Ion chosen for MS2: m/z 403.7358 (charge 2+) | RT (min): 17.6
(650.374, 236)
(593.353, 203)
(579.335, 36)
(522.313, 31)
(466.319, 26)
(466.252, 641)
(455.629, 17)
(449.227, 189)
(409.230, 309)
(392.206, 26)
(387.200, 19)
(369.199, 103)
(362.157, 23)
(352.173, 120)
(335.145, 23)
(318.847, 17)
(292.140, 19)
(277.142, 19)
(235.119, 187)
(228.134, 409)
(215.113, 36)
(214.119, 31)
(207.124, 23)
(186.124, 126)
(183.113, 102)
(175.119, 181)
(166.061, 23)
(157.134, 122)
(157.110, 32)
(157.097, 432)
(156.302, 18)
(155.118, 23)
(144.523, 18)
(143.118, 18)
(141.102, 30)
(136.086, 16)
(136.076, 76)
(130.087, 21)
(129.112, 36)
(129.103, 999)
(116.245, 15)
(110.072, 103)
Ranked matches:
#1 GVALPH[Carbamidomethyl]R	90%
PTMs: carbamidomethylation on H6 | Monoisotopic mass: 805.4559 Da | Precursor mass error: +1.5 ppm | Measured neutral mass: 805.457 Da
Identified fragments: 110.07 -> Imm-H, 129.10 -> a2, 129.11 -> Imm-R, 157.10 -> b2, 157.11 -> y1-H2O, 175.12 -> y1, 228.13 -> b3, 292.14 -> int PH[Carbamidomethyl], 352.17 -> y2-NH3, 369.20 -> y2, 449.23 -> y3-NH3, 466.25 -> y3, 579.34 -> y4, 650.37 -> y5

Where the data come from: Cleaved with trypsin. Instrument: Q Exactive, HCD.